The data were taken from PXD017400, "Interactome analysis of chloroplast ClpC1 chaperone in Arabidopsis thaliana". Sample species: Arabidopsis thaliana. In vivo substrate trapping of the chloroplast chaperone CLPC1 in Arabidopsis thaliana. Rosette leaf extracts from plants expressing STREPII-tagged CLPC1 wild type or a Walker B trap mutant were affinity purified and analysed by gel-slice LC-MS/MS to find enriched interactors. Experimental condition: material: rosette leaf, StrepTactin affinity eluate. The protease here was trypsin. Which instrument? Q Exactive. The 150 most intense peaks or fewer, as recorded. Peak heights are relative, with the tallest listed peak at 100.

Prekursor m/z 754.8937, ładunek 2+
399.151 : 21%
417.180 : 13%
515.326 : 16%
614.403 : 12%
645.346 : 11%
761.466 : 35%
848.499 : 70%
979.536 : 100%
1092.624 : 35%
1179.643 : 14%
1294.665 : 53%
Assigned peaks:
ion	m/z
b4-18	399.151
y4	515.326
y5	614.403
y6	761.466
y7	848.499
y8	979.536
y9	1092.624
y10	1179.643
y11	1294.665
Proposed sequence: DVDSLMSFVNLLR
ID confidence: 0.99
Modifications: none
Molecular formula: C66H109N17O21S
Monoisotopic mass: 1507.7705 Da
Mass error: +1.6 ppm
Intensity explained: 94%
Bond coverage: 8 of 12
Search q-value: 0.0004
Precursor neutral mass: 1507.773 Da
Order not shown by the fragments: D1-V2, N10-R13